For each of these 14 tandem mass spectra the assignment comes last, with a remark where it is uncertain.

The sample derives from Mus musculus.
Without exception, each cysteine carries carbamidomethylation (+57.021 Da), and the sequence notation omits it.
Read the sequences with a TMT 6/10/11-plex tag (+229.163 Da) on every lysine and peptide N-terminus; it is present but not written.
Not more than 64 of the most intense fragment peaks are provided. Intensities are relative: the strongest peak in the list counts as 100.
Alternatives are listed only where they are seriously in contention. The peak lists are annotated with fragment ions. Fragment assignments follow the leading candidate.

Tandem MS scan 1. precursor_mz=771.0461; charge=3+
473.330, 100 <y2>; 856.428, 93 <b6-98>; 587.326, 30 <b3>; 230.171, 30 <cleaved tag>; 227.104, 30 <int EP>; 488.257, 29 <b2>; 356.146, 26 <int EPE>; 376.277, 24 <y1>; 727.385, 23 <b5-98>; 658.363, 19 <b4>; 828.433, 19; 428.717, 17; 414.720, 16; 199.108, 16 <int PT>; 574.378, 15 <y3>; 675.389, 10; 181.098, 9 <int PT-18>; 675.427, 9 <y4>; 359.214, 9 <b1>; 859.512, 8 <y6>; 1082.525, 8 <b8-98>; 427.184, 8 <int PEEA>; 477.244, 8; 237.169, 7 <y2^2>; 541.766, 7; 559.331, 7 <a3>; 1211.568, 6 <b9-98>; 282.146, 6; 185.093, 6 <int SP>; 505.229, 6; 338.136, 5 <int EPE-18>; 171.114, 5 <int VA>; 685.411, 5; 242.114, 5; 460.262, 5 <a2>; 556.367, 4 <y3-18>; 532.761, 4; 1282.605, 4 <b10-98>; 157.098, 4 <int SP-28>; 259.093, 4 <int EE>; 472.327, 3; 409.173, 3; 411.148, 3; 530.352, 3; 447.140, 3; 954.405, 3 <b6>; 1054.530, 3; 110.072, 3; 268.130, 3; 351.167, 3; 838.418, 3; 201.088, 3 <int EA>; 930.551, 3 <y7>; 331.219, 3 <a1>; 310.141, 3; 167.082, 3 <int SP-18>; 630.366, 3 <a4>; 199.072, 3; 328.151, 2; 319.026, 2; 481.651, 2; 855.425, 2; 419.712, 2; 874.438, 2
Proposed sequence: EEVAS[+79.9663]EPEEAASPTTPK selected as M+1 (very high, 99%)
Calculated mass: 2309.1081 Da; Intensity explained: 79%; Bond coverage: 11 of 16; Measured neutral mass: 2310.116 Da (M+1 peak)

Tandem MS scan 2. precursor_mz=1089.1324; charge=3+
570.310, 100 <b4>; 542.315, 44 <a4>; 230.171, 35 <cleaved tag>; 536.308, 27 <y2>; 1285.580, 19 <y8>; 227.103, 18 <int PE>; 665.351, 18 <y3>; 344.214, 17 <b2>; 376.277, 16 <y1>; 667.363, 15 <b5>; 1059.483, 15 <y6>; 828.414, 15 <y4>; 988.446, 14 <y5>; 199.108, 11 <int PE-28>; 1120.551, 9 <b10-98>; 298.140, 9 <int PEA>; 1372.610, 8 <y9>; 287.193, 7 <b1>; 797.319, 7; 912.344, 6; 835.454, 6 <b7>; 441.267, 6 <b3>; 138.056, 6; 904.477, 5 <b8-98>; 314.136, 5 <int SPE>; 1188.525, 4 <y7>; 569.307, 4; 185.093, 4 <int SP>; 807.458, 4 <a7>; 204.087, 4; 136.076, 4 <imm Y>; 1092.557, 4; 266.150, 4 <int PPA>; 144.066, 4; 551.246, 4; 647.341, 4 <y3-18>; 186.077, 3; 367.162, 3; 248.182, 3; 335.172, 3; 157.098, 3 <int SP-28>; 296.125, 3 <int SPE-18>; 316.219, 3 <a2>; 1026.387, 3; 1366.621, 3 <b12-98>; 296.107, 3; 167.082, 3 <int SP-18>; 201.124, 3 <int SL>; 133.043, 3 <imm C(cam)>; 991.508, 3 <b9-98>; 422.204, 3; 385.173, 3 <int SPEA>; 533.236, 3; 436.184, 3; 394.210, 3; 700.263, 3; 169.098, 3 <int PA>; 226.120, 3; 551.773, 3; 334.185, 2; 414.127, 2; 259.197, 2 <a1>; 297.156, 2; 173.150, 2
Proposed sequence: GGPEPPAS[+79.9663]SEMDDNSLSPEACYECK (moderate, 65%); else GGPEPPASS[+79.9663]EMDDNSLSPEACYECK (very low, 30%)
The peaks do not settle the modification site.
Measured neutral mass: 3264.375 Da

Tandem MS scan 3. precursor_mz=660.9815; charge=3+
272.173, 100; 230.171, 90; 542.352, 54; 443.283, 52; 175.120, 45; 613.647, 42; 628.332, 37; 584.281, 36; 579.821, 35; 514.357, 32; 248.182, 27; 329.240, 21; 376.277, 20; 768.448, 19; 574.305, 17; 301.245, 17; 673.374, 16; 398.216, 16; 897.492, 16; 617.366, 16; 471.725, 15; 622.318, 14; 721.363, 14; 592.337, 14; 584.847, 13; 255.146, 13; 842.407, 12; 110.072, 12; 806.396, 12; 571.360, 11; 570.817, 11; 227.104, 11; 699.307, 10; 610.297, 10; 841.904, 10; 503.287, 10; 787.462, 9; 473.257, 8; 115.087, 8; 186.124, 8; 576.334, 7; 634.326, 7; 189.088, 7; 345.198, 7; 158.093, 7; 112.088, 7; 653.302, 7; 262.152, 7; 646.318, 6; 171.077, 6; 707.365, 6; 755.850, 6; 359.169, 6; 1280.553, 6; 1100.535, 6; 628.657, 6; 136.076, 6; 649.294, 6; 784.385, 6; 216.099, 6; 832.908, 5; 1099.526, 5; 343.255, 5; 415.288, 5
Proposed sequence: unassigned
Measured neutral mass: 1979.923 Da

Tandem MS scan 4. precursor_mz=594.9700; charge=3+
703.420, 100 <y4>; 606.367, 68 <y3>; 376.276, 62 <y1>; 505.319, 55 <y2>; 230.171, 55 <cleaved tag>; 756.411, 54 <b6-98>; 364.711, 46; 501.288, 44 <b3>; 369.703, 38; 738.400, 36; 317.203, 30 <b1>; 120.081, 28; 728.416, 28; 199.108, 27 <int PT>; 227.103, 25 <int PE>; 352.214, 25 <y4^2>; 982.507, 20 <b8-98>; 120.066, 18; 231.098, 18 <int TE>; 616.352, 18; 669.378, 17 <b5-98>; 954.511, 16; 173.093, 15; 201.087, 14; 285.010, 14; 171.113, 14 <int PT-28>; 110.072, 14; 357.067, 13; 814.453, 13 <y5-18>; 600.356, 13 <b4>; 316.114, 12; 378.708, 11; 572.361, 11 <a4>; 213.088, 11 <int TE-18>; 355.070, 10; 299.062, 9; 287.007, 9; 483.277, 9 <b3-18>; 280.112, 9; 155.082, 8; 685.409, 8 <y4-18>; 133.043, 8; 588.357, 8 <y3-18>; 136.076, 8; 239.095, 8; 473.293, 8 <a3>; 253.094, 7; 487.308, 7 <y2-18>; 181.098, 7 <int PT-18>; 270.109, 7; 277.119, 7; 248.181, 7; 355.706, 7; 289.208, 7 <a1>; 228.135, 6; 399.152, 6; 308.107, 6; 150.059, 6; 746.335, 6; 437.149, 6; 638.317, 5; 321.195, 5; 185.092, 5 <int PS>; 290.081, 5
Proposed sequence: SPSVS[+79.9663]SPEPTEK (low, 55%); else SPSVSS[+79.9663]PEPTEK (low, 45%)
The peaks do not settle the modification site.
Measured neutral mass: 1781.888 Da

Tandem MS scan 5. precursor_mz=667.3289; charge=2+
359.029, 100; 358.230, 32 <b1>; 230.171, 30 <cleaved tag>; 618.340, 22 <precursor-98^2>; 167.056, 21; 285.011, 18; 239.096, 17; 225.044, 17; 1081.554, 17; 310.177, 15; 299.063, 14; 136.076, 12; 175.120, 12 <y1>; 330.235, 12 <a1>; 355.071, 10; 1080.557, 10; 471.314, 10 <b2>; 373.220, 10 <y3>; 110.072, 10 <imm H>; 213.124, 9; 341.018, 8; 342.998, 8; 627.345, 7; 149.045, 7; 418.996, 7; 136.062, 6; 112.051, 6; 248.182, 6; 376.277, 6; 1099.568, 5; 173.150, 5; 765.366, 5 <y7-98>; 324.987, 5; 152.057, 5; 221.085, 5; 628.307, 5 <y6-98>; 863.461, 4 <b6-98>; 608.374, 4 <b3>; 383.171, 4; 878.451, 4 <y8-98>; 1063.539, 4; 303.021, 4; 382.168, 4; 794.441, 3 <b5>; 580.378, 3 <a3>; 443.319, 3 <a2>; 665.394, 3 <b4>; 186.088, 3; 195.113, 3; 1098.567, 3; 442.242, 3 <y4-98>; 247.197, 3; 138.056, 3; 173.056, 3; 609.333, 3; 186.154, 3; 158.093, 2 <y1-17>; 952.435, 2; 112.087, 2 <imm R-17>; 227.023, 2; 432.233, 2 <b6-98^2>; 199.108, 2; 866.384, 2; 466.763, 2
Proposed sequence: QLHGES[+79.9663]PTR (very high, 99%)
Calculated mass: 1332.6390 Da; Intensity explained: 31%; Bond coverage: 7 of 8; Measured neutral mass: 1332.643 Da

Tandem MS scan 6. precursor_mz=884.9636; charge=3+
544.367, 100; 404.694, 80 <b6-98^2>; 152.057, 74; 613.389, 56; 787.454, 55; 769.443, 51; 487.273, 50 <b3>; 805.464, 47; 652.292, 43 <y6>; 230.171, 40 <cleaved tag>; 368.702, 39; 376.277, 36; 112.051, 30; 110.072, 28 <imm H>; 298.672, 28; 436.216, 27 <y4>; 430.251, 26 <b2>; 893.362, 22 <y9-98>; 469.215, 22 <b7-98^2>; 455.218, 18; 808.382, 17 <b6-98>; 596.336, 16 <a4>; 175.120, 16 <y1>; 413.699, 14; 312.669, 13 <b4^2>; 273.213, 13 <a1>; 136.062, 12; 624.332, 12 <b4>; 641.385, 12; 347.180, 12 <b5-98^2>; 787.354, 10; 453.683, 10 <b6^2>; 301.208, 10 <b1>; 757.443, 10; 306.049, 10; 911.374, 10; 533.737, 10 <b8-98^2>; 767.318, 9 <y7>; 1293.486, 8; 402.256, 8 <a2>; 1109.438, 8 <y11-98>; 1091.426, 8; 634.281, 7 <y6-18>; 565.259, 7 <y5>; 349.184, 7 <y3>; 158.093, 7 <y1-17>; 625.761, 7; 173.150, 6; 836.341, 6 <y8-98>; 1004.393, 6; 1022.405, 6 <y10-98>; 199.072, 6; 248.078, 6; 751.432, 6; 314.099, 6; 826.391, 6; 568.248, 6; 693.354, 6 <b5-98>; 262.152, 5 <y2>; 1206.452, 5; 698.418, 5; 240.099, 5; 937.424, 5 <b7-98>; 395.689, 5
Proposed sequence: AEGHS[+79.9663]DEES[+79.9663]DSEGS[+79.9663]DSESSSR (moderate, 65%); else AEGHS[+79.9663]DEESDS[+79.9663]EGS[+79.9663]DSESSSR (very low, 15%); else AEGHS[+79.9663]DEES[+79.9663]DS[+79.9663]EGSDSESSSR (very low, 15%)
The peaks do not settle the modification site.
Measured neutral mass: 2651.869 Da

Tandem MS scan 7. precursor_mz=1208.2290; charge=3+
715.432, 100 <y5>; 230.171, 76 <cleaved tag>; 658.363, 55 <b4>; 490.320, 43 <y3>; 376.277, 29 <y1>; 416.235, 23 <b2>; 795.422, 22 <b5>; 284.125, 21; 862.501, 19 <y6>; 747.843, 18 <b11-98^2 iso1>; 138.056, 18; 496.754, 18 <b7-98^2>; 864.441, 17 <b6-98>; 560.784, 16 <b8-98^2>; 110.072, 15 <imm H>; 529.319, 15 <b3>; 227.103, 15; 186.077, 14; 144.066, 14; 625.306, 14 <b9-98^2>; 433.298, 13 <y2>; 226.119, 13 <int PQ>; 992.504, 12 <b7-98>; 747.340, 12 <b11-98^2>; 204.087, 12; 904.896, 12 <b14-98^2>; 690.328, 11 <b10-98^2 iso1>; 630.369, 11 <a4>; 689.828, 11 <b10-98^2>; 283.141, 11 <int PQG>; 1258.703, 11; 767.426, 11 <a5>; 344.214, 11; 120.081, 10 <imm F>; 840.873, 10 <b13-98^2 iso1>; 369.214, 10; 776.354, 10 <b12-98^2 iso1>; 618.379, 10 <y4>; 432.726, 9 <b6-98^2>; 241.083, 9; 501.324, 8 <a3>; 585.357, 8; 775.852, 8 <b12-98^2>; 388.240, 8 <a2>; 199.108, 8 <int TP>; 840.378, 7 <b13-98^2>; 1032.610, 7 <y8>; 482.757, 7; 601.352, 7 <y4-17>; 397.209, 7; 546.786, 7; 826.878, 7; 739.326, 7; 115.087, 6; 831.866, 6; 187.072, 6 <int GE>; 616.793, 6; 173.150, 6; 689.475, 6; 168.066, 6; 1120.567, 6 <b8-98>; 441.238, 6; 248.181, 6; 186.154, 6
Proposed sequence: GELEHS[+79.9663]QQEEDGEEAMVGTPQGLFPQGGK (very high, 99%)
Calculated mass: 3621.6700 Da; Intensity explained: 76%; Bond coverage: 11 of 28; Measured neutral mass: 3621.665 Da

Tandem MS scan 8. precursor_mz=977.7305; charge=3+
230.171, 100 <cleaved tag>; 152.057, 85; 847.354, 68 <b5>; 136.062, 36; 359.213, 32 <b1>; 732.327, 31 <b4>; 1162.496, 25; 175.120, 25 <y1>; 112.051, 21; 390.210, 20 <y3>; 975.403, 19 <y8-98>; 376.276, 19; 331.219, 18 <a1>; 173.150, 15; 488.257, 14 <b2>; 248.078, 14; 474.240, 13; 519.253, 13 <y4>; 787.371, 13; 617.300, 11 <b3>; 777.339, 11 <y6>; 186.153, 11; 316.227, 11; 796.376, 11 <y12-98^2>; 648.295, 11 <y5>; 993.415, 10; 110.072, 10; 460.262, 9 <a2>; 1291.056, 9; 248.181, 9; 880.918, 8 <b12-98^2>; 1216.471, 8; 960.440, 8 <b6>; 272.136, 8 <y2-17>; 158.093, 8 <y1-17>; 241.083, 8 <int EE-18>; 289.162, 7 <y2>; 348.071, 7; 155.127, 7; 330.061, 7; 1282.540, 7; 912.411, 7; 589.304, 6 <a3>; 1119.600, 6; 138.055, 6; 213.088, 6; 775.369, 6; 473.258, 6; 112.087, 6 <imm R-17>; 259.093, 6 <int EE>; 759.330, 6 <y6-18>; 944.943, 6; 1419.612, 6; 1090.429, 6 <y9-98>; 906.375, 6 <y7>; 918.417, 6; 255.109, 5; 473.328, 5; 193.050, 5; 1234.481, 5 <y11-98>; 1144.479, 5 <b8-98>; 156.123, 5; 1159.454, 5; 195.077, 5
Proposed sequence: EEEDDIS[+79.9663]DKGSDS[+79.9663]EEEETNR (moderate, 80%); else EEEDDIS[+79.9663]DKGS[+79.9663]DSEEEETNR (very low, 10%); else EEEDDISDKGS[+79.9663]DS[+79.9663]EEEETNR (very low, 5%)
The peaks do not settle the modification site.
Measured neutral mass: 2930.170 Da

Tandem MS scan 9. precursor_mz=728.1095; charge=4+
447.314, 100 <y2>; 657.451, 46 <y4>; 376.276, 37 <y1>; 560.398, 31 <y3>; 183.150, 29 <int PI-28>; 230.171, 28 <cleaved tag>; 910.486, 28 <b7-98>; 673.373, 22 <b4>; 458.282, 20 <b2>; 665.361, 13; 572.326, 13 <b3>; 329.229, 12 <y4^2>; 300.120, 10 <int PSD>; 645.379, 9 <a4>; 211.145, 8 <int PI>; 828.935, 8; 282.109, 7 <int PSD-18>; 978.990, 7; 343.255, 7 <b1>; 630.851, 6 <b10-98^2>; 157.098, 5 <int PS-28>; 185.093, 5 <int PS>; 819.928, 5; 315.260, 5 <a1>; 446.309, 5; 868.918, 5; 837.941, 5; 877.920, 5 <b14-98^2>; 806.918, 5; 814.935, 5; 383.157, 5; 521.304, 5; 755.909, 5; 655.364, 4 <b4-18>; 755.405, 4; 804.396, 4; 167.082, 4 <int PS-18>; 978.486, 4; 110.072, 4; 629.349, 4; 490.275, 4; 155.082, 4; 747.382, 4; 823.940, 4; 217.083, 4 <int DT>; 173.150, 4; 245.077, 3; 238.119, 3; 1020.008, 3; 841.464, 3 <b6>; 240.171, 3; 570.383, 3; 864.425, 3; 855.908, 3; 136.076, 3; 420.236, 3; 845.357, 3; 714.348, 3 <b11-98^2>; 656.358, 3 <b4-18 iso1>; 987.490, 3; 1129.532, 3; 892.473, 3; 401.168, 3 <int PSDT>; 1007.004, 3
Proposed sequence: LDNTPAS[+79.9663]PPRS[+79.9663]PTEPSDTPIAK (moderate, 65%); else LDNTPAS[+79.9663]PPRSPTEPSDT[+79.9663]PIAK (very low, 20%); else LDNTPAS[+79.9663]PPRSPTEPS[+79.9663]DTPIAK (very low, 5%)
The peaks do not settle the modification site.
Measured neutral mass: 2908.409 Da

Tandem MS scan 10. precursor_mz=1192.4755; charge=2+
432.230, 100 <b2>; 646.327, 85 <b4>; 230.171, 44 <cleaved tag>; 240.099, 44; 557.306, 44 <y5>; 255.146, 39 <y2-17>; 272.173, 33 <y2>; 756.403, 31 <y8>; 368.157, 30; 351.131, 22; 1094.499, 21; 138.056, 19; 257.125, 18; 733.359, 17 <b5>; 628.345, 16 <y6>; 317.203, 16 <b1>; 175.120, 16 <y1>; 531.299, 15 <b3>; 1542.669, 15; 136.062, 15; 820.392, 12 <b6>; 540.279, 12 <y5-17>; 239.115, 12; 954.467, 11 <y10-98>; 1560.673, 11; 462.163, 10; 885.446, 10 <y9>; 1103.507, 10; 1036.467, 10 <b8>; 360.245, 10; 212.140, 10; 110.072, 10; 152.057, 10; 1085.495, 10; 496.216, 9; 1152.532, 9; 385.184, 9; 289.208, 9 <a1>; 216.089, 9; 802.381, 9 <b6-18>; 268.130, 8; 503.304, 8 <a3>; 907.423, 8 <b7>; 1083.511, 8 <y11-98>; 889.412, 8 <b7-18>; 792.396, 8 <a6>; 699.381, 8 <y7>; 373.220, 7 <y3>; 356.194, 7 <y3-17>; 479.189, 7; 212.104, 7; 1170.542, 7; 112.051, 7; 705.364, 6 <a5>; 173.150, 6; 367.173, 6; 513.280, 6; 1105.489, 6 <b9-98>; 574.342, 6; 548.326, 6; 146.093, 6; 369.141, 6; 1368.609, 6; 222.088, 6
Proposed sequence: SDVDSSSES[+79.9663]ES[+79.9663]EGAAPSTPR (high, 90%); else SDVDSSS[+79.9663]ESES[+79.9663]EGAAPSTPR (very low, 10%)
The peaks do not settle the modification site.
Calculated mass: 2382.9304 Da; Intensity explained: 60%; Bond coverage: 16 of 19; Measured neutral mass: 2382.936 Da

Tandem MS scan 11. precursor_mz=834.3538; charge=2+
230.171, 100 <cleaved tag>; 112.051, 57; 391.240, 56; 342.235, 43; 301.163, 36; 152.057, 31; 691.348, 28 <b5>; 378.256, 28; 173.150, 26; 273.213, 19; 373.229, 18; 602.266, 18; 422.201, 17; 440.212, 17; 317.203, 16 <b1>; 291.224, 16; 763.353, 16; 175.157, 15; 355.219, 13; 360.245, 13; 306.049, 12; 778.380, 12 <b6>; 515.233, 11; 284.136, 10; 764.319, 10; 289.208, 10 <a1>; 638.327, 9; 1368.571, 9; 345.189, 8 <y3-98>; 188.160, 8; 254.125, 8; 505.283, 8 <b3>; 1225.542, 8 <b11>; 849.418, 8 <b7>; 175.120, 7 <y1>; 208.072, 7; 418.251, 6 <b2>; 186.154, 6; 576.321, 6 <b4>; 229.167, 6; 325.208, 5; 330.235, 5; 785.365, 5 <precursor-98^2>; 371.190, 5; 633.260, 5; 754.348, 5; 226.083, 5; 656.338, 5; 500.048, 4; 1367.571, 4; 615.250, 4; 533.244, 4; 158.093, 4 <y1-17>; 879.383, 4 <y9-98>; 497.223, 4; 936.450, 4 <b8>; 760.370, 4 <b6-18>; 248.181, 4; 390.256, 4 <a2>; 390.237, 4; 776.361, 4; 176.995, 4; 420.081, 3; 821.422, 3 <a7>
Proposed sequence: STSADSASSSDTS[+79.9663]R (low, 60%); else STSADSASSSDT[+79.9663]SR (very low, 30%)
The peaks do not settle the modification site.
Measured neutral mass: 1666.693 Da

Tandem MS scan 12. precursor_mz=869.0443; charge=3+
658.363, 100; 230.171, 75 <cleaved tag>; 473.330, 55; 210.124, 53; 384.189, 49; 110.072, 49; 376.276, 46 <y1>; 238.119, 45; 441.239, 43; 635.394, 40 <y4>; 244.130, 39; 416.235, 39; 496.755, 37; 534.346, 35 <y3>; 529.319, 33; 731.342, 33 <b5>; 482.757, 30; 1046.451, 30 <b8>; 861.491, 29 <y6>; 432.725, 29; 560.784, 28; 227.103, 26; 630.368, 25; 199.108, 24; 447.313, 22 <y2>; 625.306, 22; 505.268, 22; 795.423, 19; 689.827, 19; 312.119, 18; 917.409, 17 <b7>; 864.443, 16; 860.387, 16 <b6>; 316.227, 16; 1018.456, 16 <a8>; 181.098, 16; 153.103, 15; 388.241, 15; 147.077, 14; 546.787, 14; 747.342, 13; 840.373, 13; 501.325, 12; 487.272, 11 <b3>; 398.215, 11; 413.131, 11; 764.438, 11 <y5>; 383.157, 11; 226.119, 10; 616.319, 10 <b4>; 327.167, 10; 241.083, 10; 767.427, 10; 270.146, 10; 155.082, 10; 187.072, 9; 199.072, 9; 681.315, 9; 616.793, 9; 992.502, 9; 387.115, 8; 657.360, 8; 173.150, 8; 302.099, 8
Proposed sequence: AGEEDEGEVDS[+79.9663]DSDPETSAK (low, 55%); else AGEEDEGEVDSDS[+79.9663]DPETSAK (low, 45%)
The peaks do not settle the modification site.
Measured neutral mass: 2604.111 Da

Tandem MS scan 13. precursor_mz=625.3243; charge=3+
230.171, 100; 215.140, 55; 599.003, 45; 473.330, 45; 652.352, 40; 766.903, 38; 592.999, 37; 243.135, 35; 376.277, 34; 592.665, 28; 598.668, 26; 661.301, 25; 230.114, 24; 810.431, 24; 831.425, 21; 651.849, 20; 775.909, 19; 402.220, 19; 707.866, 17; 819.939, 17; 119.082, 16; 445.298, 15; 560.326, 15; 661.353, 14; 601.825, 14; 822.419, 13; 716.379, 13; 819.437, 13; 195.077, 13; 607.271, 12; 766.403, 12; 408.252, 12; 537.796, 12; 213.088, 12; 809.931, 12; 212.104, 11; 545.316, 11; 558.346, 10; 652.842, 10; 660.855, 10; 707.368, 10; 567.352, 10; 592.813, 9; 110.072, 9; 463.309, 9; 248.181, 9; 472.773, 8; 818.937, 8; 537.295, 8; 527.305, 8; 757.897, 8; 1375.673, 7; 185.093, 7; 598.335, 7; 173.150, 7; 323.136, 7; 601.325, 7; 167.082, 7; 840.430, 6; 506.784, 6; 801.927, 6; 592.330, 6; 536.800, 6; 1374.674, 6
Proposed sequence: no confident match
Measured neutral mass: 1872.951 Da

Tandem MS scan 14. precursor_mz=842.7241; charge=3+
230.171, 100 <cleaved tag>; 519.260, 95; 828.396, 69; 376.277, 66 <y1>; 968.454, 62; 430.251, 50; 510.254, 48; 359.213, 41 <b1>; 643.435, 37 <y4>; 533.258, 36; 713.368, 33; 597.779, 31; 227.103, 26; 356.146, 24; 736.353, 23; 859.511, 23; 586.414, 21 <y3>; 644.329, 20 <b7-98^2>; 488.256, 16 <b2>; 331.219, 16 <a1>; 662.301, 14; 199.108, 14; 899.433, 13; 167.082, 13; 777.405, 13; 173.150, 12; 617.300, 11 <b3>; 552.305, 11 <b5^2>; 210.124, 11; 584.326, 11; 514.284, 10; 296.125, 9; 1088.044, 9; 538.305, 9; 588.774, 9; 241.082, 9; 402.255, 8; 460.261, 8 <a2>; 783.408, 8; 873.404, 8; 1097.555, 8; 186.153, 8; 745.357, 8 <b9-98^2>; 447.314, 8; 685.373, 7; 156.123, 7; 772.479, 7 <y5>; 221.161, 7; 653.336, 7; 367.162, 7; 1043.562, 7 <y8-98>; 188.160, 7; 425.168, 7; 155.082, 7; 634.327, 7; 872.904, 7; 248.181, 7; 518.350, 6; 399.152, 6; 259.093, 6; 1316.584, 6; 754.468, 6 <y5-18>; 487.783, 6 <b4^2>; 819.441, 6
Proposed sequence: EEEKES[+79.9663]DSDS[+79.9663]EGPIK (low, 55%); else EEEKES[+79.9663]DS[+79.9663]DSEGPIK (low, 40%); else EEEKESDS[+79.9663]DS[+79.9663]EGPIK (very low, 5%)
The peaks do not settle the modification site.
Measured neutral mass: 2525.150 Da